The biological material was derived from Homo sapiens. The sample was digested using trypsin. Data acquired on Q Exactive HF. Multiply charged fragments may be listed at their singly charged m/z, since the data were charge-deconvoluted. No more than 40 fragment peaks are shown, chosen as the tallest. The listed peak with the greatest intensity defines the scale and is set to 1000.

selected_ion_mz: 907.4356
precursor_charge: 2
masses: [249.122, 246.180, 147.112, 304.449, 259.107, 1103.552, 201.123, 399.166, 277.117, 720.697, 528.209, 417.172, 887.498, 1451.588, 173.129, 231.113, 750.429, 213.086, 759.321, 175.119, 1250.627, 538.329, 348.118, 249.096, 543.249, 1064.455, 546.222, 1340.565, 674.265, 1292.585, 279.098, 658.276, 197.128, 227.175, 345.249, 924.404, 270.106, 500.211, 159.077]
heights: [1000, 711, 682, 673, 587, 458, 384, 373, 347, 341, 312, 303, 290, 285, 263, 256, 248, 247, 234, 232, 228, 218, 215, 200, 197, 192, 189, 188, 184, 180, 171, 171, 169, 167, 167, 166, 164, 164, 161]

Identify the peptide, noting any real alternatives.
1) EFGTEFTDHYIEVVK, very strong, 99%

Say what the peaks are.
147.11 [y1], 159.08 [internal GT], 246.18 [y2], 249.12 [a2], 259.11 [b2-H2O], 277.12 [b2], 345.25 [y3], 417.17 [b4-H2O], 546.22 [b5-H2O], 750.43 [y6], 887.50 [y7], 1103.55 [y9], 1250.63 [y10], 1340.57 [b11], 1451.59 [b12-H2O]

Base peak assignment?
The signal at m/z 249.122 is annotated a2: the first 2 residues (EF), charge 1+, minus CO.

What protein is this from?
Atypical kinase COQ8B, mitochondrial (COQ8B, Q96D53), residues 392 to 406.